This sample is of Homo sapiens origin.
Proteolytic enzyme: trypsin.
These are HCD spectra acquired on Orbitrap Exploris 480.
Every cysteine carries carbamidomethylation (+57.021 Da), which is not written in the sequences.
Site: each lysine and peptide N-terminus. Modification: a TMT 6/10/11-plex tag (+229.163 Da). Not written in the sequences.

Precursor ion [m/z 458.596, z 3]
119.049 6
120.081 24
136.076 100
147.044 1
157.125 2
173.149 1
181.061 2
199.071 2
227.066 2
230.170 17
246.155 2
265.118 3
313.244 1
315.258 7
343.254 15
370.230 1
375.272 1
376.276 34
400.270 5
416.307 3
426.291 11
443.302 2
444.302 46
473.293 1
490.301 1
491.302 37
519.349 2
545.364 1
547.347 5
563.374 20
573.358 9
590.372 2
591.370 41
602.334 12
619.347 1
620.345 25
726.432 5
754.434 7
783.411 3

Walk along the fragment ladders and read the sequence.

Neutral precursor mass: 1372.766 Da, from m/z 458.596 at charge 3+.

y ions read from the C-terminal end; the starting point is water plus a proton (19.018):
y1 376.276: +357.258 = K(+229.16)
y2 491.302: +115.026 = D
y3 620.345: +129.043 = E
y4 783.411: +163.066 = Y
Beyond the last y ion, up to the whole peptide (MH+): 590.36 = a gap (residues unknown)

In the b series, reading runs from the N-terminus and begins at a proton (1.007):
b1 343.254: +342.247 = L/I with the terminal +229.16
b2 444.302: +101.048 = T
b3 591.370: +147.068 = F
b4 754.434: +163.064 = Y
Spacing between the final b ion and MH+ minus water: 601.33 = a gap (residues unknown)

ITFYEDK, calculated mass 1372.764 Da, is the peptide that was matched. Telling L from I takes more than these masses.

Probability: 0.99
Identified fragments:
120.081: Imm-F
136.076: Imm-Y
230.170: tag ion
246.155: y2++
315.258: a1
343.254: b1
376.276: y1
416.307: a2
426.291: b2-H2O
444.302: b2
473.293: y2-H2O
491.302: y2
563.374: a3
573.358: b3-H2O
591.370: b3
602.334: y3-H2O
620.345: y3
754.434: b4
783.411: y4